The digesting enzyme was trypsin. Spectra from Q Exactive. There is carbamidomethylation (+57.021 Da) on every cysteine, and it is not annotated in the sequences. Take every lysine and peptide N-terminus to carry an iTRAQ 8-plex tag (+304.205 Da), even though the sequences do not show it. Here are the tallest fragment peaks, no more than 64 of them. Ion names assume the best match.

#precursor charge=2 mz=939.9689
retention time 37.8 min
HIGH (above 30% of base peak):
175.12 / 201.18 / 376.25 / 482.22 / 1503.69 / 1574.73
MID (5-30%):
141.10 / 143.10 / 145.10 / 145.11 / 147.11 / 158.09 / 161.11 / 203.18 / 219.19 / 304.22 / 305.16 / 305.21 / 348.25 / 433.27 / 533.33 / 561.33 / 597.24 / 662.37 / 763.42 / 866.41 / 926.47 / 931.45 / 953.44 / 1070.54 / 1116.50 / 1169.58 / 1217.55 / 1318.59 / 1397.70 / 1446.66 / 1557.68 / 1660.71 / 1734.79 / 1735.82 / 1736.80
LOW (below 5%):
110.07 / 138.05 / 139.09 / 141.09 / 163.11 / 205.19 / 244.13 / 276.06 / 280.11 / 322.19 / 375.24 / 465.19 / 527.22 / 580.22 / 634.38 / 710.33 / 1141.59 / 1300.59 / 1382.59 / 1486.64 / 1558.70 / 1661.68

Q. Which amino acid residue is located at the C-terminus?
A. R, arginine.

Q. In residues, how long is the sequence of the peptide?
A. 14 residues in total.

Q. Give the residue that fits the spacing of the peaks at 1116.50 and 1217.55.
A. Peak-to-peak difference 101.05; matches threonine (T), residue mass 101.05.

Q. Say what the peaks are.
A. y1-17 = 158.09 | y1 = 175.12 | internal SGV = 244.13 | internal DC = 276.06 | y2-17 = 305.16 | y2 = 322.19 | a1 = 348.25 | b1 = 376.25 | b2 = 433.27 | y3-17 = 465.19 | y3 = 482.22 | a3 = 533.33 | b3 = 561.33 | y4-17 = 580.22 | y4 = 597.24 | b4 = 662.37 | y5 = 710.33 | b5 = 763.42 | y7 = 866.41 | b6 = 926.47 | p-17^2+ = 931.45 | y8 = 953.44 | b8 = 1070.54 | y9 = 1116.50 | b9 = 1169.58 | y10 = 1217.55 | y11-18 = 1300.59 | y11 = 1318.59 | b11 = 1397.70 | y12 = 1446.66 | y13-17 = 1486.64 | y13 = 1503.69

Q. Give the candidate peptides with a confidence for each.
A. AGQTTYSGVIDCFR
Match confidence: almost certain

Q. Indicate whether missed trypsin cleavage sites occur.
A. Missed sites: 0.

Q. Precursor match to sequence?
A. Taking 939.9697 as the calculated m/z, the error equals -0.9 ppm.